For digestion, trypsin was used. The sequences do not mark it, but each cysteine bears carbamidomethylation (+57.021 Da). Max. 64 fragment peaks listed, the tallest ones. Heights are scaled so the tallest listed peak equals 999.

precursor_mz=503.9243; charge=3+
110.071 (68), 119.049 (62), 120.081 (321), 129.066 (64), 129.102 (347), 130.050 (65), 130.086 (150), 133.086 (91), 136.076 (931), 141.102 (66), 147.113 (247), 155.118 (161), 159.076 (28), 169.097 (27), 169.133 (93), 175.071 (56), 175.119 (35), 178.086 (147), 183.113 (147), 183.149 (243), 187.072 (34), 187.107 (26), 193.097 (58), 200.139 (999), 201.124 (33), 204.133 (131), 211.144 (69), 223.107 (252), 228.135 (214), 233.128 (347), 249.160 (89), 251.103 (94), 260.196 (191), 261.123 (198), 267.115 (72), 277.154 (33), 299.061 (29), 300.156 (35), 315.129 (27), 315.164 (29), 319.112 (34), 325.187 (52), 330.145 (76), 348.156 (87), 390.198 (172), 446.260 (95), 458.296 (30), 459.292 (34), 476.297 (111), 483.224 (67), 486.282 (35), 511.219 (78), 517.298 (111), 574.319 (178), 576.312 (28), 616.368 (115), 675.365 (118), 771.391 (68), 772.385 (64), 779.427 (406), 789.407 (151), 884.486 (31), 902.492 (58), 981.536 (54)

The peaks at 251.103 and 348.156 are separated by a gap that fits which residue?
Taking the difference yields 97.053, in agreement with proline (P), residue mass 97.053.

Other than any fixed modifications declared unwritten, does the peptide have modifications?
None.

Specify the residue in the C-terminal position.
K = lysine.

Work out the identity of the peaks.
y1-H2O at 129.10; y1-NH3 at 130.09; imm. Y at 136.08; y1 at 147.11; a2 at 223.11; b2 at 251.10; y2 at 260.20; int(GEL) at 300.16; int(GAGE) at 315.13; int(PIN) at 325.19; b3-H2O at 330.15; b3 at 348.16; y4 at 446.26; a4 at 483.22; b4 at 511.22; y5 at 517.30; y6 at 574.32; y7 at 675.37; y8-H2O at 771.39; y8-NH3 at 772.39; y8 at 789.41; y9-H2O at 884.49; y9 at 902.49; y10-H2O at 981.54

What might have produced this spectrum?
YSPYPINTGAGELK, near certain, 99%